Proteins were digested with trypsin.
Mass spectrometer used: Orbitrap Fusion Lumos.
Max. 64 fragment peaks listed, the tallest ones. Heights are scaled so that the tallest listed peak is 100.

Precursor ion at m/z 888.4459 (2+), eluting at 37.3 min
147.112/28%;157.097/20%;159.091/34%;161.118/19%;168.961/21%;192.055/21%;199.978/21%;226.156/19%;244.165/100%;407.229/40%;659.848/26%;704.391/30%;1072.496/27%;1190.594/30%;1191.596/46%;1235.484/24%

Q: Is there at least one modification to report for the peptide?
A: No modification to report.

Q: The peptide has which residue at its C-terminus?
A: It is lysine (K).

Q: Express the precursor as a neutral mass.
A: 1774.877 Da, obtained as 2 × (m/z − 1.00728).

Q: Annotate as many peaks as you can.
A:
ion	m/z
y1	147.11
y2	244.17
y3	407.23
y6	704.39
y10	1190.59
y11(2+)	659.85
b2	157.10
b9	1072.50
y2-H2O	226.16
Imm-W	159.09

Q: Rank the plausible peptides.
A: GVDWKEEDLPVTYPK (confidence 0.99)

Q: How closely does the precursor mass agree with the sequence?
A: Calculated m/z: 888.4462; error: -0.3 ppm.